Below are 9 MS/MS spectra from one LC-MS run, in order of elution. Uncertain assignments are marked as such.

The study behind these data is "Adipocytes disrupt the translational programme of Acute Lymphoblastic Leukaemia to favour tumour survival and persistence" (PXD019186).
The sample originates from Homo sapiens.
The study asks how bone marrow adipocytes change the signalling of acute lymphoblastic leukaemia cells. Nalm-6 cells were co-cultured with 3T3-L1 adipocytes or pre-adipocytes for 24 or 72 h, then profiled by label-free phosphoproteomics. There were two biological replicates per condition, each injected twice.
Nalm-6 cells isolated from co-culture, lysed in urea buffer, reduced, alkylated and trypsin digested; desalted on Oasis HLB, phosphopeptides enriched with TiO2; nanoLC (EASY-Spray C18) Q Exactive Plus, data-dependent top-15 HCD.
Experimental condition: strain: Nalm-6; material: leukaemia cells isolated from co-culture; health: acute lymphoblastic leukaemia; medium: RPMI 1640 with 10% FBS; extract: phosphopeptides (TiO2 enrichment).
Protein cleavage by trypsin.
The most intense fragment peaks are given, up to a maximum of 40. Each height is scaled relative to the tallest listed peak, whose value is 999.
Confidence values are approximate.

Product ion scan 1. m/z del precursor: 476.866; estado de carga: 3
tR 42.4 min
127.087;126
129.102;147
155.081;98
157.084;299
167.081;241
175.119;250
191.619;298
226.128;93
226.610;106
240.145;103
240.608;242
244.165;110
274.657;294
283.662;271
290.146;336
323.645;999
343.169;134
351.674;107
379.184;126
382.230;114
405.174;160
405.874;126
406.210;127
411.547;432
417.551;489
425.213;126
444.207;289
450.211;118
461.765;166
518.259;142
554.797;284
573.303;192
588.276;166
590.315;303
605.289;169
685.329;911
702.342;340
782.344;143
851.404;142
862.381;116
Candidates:
- SS(+79.97)PSKC(+57.02)PSLDDR	75%
- S(+79.97)SPSKC(+57.02)PSLDDR	10%
- SSPS(+79.97)KC(+57.02)PSLDDR	10%
The site of the modification is ambiguous.
Neutral mass: 1427.576 Da
Annotated peaks (best match):
m/z 702.342: y6
m/z 290.146: y2
m/z 444.207: parent-H3PO4^3+
m/z 175.119: y1
m/z 605.289: y5
m/z 405.174: y3
m/z 518.259: y4
m/z 862.381: y7
m/z 351.674: y6^2+

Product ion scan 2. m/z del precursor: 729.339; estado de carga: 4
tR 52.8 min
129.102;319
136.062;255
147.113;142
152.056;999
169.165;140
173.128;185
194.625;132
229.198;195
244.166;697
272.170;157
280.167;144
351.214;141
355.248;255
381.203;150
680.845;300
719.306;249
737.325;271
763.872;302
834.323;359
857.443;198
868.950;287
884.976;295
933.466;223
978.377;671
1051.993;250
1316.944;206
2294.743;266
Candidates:
- VTQQEKT(+79.97)PPPRPSPLEAGSDGC(+57.02)EEPK	50%
- VTQQEKTPPPRPS(+79.97)PLEAGSDGC(+57.02)EEPK	40%
The site of the modification is ambiguous.
Neutral mass: 2913.327 Da
Annotated peaks (best match):
m/z 244.166: y2
m/z 978.377: y9
m/z 834.323: y7
m/z 129.102: y1-H2O
m/z 763.872: b13^2+
m/z 868.950: b15^2+
m/z 1051.993: y20-H3PO4^2+
m/z 719.306: y6
m/z 933.466: b16^2+
m/z 173.128: a2
m/z 147.113: y1
m/z 351.214: internal-PPR

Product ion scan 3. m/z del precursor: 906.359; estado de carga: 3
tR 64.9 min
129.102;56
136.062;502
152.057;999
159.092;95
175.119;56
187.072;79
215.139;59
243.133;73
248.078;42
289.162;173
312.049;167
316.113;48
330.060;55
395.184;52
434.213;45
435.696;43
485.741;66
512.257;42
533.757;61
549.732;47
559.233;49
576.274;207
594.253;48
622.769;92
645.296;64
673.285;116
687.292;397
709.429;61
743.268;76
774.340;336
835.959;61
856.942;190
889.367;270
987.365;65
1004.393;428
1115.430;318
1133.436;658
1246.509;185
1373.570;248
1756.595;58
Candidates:
- WAHDKFSGEEGEIEDDES(+79.97)GTENR	98%
Bonds covered: 8 of 22 | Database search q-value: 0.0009 | Neutral mass: 2716.055 Da
Annotated peaks:
m/z 1133.436: y10-H3PO4
m/z 1004.393: y9-H3PO4
m/z 687.292: b12^2+
m/z 774.340: y7-H3PO4
m/z 889.367: y8-H3PO4
m/z 1373.570: b12
m/z 576.274: y5
m/z 1246.509: y11-H3PO4
m/z 289.162: y2
m/z 159.092: W immonium
m/z 622.769: b11^2+
m/z 187.072: internal-GE
m/z 743.268: y6
m/z 243.133: internal-EI
m/z 645.296: y6-H3PO4
m/z 215.139: internal-EI-CO
m/z 175.119: y1
m/z 395.184: b3
m/z 594.253: b10^2+
m/z 316.113: internal-GEE

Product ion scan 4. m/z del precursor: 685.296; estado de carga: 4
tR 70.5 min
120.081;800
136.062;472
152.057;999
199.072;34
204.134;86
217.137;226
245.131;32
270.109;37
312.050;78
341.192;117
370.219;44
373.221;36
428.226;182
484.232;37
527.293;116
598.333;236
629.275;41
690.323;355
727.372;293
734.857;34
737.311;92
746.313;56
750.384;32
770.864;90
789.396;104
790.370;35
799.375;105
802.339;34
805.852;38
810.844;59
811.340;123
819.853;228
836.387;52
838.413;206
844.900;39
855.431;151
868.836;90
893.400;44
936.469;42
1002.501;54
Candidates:
- RVNS(+79.97)NGKES(+79.97)PGSSEFFQEAVSHGK	30%
- RVNSNGKES(+79.97)PGS(+79.97)SEFFQEAVSHGK	20%
- RVNSNGKES(+79.97)PGSS(+79.97)EFFQEAVSHGK	20%
- RVNS(+79.97)NGKESPGSS(+79.97)EFFQEAVSHGK	10%
The site of the modification is ambiguous.
Neutral mass: 2737.155 Da
Annotated peaks (best match):
m/z 120.081: b2-NH3^2+
m/z 727.372: y7
m/z 598.333: y6
m/z 819.853: b15-H3PO4^2+
m/z 838.413: y8-NH3
m/z 428.226: y4
m/z 855.431: y8
m/z 341.192: y3
m/z 527.293: y5
m/z 868.836: b15^2+
m/z 204.134: y2
m/z 746.313: b14-H3PO4^2+
m/z 1002.501: y9
m/z 836.387: b7
m/z 370.219: b3

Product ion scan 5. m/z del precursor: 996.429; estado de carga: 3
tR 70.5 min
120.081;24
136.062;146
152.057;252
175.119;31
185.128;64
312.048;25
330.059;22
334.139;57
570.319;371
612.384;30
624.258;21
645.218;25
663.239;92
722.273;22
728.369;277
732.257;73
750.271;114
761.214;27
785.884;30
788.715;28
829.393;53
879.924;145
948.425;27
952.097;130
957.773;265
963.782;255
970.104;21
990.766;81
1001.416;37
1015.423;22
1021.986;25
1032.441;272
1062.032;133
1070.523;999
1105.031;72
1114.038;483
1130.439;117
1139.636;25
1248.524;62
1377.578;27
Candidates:
- (-17.03)-QS(+79.97)SEEHSPNGLTSDNSDGQGERPLNLR	45%
- (-17.03)-QSS(+79.97)EEHSPNGLTSDNSDGQGERPLNLR	40%
The site of the modification is ambiguous.
Neutral mass: 2986.265 Da
Annotated peaks (best match):
m/z 1070.523: y20^2+
m/z 1114.038: y21^2+
m/z 570.319: y10^2+
m/z 728.369: y13^2+
m/z 963.782: parent-H3PO4^3+
m/z 879.924: y16^2+
m/z 750.271: b7-H3PO4
m/z 663.239: b6-H3PO4
m/z 990.766: parent-NH3^3+
m/z 1105.031: y21-H2O^2+
m/z 829.393: y15^2+
m/z 175.119: y1
m/z 785.884: y14^2+
m/z 612.384: y5
m/z 761.214: b6
m/z 1139.636: y10

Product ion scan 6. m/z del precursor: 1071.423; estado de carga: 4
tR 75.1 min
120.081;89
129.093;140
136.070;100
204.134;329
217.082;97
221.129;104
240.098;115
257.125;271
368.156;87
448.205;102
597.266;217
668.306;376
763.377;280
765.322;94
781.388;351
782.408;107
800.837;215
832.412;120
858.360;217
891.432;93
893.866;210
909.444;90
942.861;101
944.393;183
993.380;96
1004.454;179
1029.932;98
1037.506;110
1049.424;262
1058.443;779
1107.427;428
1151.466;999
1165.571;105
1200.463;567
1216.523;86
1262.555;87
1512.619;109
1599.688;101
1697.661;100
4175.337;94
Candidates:
- FTGYQAIQQQSSSETEGEGGNTADAS(+79.97)S(+79.97)EEEGDRVEEDGK	70%
- FTGYQAIQQQSSSETEGEGGNT(+79.97)ADAS(+79.97)SEEEGDRVEEDGK	10%
- FTGYQAIQQQSSSETEGEGGNT(+79.97)ADASS(+79.97)EEEGDRVEEDGK	10%
The site of the modification is ambiguous.
Neutral mass: 4281.663 Da
Annotated peaks (best match):
m/z 1200.463: y23-H3PO4^2+
m/z 1107.427: y21-H3PO4^2+
m/z 668.306: b6
m/z 781.388: b7
m/z 204.134: y2
m/z 763.377: b7-H2O
m/z 257.125: internal-QQ
m/z 597.266: b5
m/z 1004.454: y9
m/z 832.412: y7
m/z 1037.506: b9
m/z 1165.571: b10
m/z 221.129: a2
m/z 448.205: y4
m/z 942.861: y17-H3PO4^2+
m/z 217.082: internal-SE
m/z 993.380: y18-H3PO4^2+
m/z 891.432: b8-H2O
m/z 909.444: b8
m/z 120.081: F immonium
m/z 1262.555: y11

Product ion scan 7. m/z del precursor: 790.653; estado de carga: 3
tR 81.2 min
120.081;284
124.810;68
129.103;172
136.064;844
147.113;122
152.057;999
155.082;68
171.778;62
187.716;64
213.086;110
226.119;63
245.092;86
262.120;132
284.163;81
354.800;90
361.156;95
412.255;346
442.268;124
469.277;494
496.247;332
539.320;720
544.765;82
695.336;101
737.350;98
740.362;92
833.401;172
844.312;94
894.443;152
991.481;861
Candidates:
- FNSESESGSEASS(+79.97)PDYFGPPAK	30%
- FNSESESGSEAS(+79.97)SPDYFGPPAK	15%
- FNS(+79.97)ESESGSEASSPDYFGPPAK	15%
- FNSES(+79.97)ESGSEASSPDYFGPPAK	10%
The site of the modification is ambiguous.
Neutral mass: 2368.937 Da
Annotated peaks (best match):
m/z 991.481: y9
m/z 469.277: y5
m/z 412.255: y4
m/z 496.247: y9^2+
m/z 120.081: F immonium
m/z 129.103: y1-H2O
m/z 894.443: y8
m/z 262.120: b2
m/z 147.113: y1
m/z 213.086: internal-PD
m/z 245.092: b2-NH3
m/z 155.082: internal-GP

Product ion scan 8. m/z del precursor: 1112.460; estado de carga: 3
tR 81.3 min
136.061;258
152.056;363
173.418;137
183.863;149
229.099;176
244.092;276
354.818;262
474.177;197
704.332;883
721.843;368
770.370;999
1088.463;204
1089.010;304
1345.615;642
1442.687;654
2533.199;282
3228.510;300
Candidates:
- TEQDPNC(+57.02)SEPDAEGVS(+79.97)PPPVESQTPMDVDK	50%
- TEQDPNC(+57.02)S(+79.97)EPDAEGVSPPPVESQTPMDVDK	5%
The site of the modification is ambiguous.
Neutral mass: 3334.358 Da
Annotated peaks (best match):
m/z 770.370: y14^2+
m/z 704.332: y6
m/z 1442.687: y13
m/z 1345.615: y12
m/z 721.843: y13^2+
m/z 1089.010: y21-H3PO4^2+
m/z 244.092: internal-QD
m/z 474.177: b4
m/z 229.099: internal-PM

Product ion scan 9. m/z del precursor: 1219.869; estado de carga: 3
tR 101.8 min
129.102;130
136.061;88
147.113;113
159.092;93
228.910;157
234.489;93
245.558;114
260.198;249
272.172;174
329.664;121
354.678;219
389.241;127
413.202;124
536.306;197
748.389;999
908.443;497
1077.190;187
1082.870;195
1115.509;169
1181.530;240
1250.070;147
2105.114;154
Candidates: none found
Neutral mass: 3656.585 Da